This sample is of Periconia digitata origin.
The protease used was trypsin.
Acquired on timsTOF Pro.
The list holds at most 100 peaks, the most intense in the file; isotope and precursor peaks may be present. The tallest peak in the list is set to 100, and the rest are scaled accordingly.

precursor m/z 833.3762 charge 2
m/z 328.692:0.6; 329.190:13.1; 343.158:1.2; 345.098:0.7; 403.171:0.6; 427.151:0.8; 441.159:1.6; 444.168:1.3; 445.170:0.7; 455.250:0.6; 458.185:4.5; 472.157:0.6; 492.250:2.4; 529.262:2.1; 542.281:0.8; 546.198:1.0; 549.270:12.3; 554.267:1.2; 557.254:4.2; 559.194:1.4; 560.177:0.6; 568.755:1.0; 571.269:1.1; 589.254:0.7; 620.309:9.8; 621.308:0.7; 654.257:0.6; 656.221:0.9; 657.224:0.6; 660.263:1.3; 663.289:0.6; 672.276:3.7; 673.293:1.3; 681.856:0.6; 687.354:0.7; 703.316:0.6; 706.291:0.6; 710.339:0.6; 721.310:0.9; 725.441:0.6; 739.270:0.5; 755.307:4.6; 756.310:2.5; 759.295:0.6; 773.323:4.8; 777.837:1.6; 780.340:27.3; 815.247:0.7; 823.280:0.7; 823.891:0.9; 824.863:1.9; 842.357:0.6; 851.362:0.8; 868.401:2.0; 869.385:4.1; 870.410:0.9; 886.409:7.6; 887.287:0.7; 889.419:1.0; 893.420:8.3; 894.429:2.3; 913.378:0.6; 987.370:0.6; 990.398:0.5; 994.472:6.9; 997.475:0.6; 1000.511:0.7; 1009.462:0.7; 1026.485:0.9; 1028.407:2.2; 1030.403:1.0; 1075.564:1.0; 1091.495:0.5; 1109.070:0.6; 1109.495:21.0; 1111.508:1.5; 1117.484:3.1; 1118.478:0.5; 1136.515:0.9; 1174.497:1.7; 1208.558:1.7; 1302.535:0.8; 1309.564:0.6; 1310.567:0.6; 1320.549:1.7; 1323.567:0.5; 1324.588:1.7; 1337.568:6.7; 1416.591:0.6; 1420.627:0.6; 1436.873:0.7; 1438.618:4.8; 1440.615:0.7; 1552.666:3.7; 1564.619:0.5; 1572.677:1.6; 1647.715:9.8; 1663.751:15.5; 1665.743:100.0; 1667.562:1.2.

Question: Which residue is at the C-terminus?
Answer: Arginine, R.

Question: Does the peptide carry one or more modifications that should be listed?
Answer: Yes, carbamidomethylation on C9.

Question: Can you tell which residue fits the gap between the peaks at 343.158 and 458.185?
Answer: A gap of 115.027 fits aspartate (D), residue mass 115.027.

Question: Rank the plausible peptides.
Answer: INDDVDTIC(cam)AGYPGR
Chance of being right: 0.99
Other possibilities: n/a

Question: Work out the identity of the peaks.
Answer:
m/z 329.190: y3
m/z 492.250: y4
m/z 549.270: y5
m/z 620.309: y6
m/z 780.340: y7
m/z 893.420: y8
m/z 994.472: y9
m/z 1109.495: y10
m/z 1208.558: y11
m/z 1438.618: y13
m/z 1552.666: y14
m/z 343.158: b3
m/z 458.185: b4
m/z 557.254: b5
m/z 672.276: b6
m/z 773.323: b7
m/z 886.409: b8
m/z 1117.484: b10
m/z 1174.497: b11
m/z 1337.568: b12
m/z 1091.495: y10-H2O
m/z 1420.627: y13-H2O
m/z 441.159: b4-NH3
m/z 654.257: b6-H2O
m/z 755.307: b7-H2O
m/z 868.401: b8-H2O
m/z 869.385: b8-NH3
m/z 1320.549: b12-NH3
m/z 1416.591: b13-H2O
m/z 1309.564: a12
m/z 824.863: p-NH3^2+
m/z 1665.743: p
m/z 444.168: int. NDDV
m/z 445.170: int. NDDV iso1
m/z 621.308: y6 iso1
m/z 756.310: b7-H2O iso1
m/z 894.429: y8 iso1
m/z 1118.478: b10 iso1
m/z 1310.567: a12 iso1